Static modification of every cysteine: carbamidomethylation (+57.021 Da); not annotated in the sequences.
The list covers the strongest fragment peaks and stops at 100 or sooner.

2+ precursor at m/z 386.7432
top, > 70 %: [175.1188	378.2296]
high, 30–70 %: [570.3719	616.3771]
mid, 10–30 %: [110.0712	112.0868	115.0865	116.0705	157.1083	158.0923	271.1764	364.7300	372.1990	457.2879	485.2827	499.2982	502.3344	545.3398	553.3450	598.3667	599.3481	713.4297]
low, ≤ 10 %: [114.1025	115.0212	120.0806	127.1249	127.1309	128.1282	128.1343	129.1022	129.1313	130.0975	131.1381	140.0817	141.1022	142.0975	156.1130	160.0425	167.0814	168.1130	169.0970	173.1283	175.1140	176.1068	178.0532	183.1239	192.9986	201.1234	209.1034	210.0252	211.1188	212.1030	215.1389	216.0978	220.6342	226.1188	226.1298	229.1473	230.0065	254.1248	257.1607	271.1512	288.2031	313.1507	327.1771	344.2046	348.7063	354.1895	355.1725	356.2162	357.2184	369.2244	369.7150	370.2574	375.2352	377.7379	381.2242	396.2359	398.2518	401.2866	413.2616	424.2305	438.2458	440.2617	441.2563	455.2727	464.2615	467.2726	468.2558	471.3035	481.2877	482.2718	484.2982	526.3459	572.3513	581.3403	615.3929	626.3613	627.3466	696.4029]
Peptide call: RAGITVR
Est. probability: 98%
Mods: none
Elemental formula: C32H61N13O9
Precursor mass error: +0.4 ppm
Explained intensity: 51%
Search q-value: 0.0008
Ions assigned: immonium R-NH3 at 112.0868 | y1-H2O at 157.1083 | y1-NH3 at 158.0923 | internal TV-CO at 173.1283 | y1 at 175.1188 | internal TV at 201.1234 | b2-NH3 at 211.1188 | internal IT at 215.1389 | y2-NH3 at 257.1607 | a4 at 370.2574 | y3 at 375.2352 | prec-H2O++ at 377.7379 | prec-NH3++ at 378.2296 | b4-NH3 at 381.2242 | b4 at 398.2518 | a5 at 471.3035 | b5-H2O at 481.2877 | b5-NH3 at 482.2718 | b5 at 499.2982 | y5 at 545.3398 | a6 at 570.3719 | b6-NH3 at 581.3403 | b6 at 598.3667 | y6-NH3 at 599.3481 | y6 at 616.3771

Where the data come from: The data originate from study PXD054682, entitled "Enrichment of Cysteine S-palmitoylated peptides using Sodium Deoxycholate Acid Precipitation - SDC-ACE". The study covers Acyrthosiphon pisum and Mus musculus. Conditions of this sample: material: tissue membrane protein fraction (pooled TMT mix of six tissues); tmt channels: kidney, heart, brain, liver, brown adipose tissue, white adipose tissue (2 replicates each), tissue mixture; extract: SDC-ACE enriched de-palmitoylated peptides; method: TMTpro labelling, high pH RP fractionation, Orbitrap Exploris 480, HCD; fraction: high pH fraction 03. The peptides result from digestion with trypsin. The peptide ions were fragmented by HCD.